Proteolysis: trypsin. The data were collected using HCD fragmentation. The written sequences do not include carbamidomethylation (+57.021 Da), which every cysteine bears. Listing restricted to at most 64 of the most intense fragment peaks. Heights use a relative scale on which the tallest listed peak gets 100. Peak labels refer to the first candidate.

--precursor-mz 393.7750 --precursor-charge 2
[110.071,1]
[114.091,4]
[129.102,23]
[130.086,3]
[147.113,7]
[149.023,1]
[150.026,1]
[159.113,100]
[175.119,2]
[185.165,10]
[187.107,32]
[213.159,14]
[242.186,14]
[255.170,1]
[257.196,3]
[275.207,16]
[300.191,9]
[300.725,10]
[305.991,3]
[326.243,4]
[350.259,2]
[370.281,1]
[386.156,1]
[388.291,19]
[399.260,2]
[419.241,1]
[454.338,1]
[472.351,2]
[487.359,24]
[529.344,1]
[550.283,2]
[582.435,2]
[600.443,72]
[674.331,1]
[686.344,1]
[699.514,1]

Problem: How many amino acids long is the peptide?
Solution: The peptide has 7 residues.

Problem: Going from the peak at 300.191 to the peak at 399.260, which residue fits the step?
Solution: The gap comes to 99.069. The residue that fits is valine (V), residue mass 99.068.

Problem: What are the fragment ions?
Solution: 147.113 [y1 +K], 275.207 [y2 +K], 388.291 [y3 +I], 487.359 [y4 +V], 600.443 [y5 +L], 300.725 [y5++], 699.514 [y6 +V], 350.259 [y6++], 187.107 [b2 +SV], 300.191 [b3 +L], 399.260 [b4 +V], 129.102 [y1-H2O], 130.086 [y1-NH3], 257.196 [y2-H2O], 370.281 [y3-H2O], 159.113 [a2], 185.165 [internal VL-CO], 213.159 [internal VL], 242.186 [internal IK], 326.243 [internal LVI], 454.338 [internal LVIK]

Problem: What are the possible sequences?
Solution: SVLVIKK
Assignment confidence: confident
Other contenders: none

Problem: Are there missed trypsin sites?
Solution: The count is 1, after K6.

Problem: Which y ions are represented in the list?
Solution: y1, y2, y3, y4, y5 and y6.